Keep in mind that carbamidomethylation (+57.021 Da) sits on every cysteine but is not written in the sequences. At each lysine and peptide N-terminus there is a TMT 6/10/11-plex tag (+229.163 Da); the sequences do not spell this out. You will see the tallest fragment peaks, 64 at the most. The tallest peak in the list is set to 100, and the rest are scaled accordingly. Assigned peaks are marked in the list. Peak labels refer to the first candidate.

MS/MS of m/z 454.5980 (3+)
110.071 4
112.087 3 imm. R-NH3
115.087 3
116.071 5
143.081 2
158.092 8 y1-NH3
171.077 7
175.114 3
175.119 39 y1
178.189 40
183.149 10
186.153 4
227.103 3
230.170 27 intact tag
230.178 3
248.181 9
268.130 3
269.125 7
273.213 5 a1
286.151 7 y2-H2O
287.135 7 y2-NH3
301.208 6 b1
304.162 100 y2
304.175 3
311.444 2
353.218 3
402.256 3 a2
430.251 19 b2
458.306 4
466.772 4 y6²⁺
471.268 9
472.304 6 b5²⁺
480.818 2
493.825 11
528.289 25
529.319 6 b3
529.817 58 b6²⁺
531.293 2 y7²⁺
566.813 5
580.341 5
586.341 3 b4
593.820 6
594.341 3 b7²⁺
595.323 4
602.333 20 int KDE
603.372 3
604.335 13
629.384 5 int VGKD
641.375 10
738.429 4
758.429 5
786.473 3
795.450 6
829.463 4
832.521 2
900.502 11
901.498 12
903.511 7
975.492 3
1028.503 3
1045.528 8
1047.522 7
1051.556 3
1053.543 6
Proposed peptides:
  AEVGKDER, near certain
Mods: only the fixed ones; Theoretical neutral mass: 1360.7716 Da; Cleavages seen: 7 of 7; Taxon: Homo sapiens; Measured neutral mass: 1360.772 Da

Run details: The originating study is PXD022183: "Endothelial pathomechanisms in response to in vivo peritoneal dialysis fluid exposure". Species sampled: Homo sapiens. Proteins were cut into peptides with trypsin. Mass spectrometer Q Exactive, fragmentation HCD.